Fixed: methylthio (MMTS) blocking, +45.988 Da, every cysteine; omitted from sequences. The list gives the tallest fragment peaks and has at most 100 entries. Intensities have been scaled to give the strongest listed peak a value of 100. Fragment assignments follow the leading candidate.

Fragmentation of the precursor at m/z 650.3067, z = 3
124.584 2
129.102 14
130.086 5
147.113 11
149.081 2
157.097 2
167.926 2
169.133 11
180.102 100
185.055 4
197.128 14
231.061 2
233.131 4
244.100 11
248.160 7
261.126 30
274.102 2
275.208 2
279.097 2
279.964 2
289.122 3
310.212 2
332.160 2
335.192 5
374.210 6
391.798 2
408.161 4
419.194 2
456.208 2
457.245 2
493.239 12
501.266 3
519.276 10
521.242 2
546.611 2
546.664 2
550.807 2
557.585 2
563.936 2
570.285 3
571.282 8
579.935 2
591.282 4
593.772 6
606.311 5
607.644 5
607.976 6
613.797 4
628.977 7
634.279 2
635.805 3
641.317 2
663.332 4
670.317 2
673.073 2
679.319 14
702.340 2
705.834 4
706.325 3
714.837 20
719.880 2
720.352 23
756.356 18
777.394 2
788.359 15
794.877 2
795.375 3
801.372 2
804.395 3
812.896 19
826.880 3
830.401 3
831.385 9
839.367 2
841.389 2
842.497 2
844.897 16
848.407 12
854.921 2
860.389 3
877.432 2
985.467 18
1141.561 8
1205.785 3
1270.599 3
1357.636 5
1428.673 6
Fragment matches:
* 147.11 = y1+ +K
* 248.16 = y2+ +T
* 124.58 = y2++
* 335.19 = y3+ +S
* 519.28 = y5+ +PS
* 606.31 = y6+ +S
* 663.33 = y7+ +G
* 720.35 = y8+ +G
* 848.41 = y9+ +Q
* 985.47 = y10+ +H
* 493.24 = y10++
* 1141.56 = y12+ +GV
* 571.28 = y12++
* 1270.60 = y13+ +E
* 635.81 = y13++
* 1357.64 = y14+ +S
* 1428.67 = y15+ +A
* 714.84 = y15++
* 788.36 = y16++ +M(ox)
* 844.90 = y17++ +L
* 261.13 = b2+ +LM(ox)
* 374.21 = b3+ +L
* 521.24 = b4+ +M(ox)
* 679.32 = b6+ +AS
* 129.10 = y1-H2O+
* 130.09 = y1-NH3+
* 501.27 = y5-H2O+
* 702.34 = y8-H2O+
* 830.40 = y9-H2O+
* 831.39 = y9-NH3+
* 670.32 = y14-H2O++
* 705.83 = y15-H2O++
* 706.33 = y15-NH3++
* 756.36 = y16-CH4SO++
* 812.90 = y17-CH4SO++
* 197.13 = b2-CH4SO+
* 310.21 = b3-CH4SO+
* 457.25 = b4-CH4SO+
* 233.13 = a2+
* 628.98 = p-CH4SO+++
* 157.10 = internal GV
* 274.10 = internal SEG
* 408.16 = internal M(ox)LM(ox)
* 419.19 = internal LM(ox)AS
Peptide call: LM(ox)LM(ox)ASEGVHQGGSPSSTK, very high
Calculated mass: 1947.9030 Da | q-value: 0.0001 | Protein: Ubiquitin-like domain-containing protein (AXG93_285s1340, A0A176VS16) | Protein positions: 77-95 | Protein's organism: Marchantia polymorpha | Order taken from the database: L1-M2, G8-V9, P15-S16

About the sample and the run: Sample source (organism): Marchantia polymorpha. The proteins underwent trypsin digestion. Acquisition details: instrument Orbitrap Exploris 480, fragmentation HCD.